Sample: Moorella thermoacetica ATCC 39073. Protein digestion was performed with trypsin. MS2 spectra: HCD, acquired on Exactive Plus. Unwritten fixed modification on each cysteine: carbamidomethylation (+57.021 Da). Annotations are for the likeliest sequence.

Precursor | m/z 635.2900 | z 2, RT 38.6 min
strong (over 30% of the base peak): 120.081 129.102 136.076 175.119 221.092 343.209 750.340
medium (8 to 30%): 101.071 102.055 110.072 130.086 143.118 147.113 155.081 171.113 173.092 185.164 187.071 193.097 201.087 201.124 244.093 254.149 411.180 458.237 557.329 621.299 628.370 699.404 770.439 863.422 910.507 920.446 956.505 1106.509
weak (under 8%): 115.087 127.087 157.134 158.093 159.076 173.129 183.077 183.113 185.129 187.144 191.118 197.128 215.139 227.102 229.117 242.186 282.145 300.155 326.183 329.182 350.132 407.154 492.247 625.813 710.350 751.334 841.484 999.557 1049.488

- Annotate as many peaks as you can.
  175.119: y1
343.209: y3
458.237: y4
621.299: y5
750.340: y6
863.422: y7
920.446: y8
1049.488: y9
1106.509: y10
221.092: b2
350.132: b3
407.154: b4
158.093: y1-NH3
326.183: y3-NH3
193.097: a2
143.118: GL-CO internal
159.076: GE-CO internal
171.113: GL internal
187.071: GE internal
244.093: GEG internal
282.145: EGL-H2O internal
300.155: EGL internal
102.055: E immonium
136.076: Y immonium

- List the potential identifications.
  YGEGLEYDPAR
Confidence: firm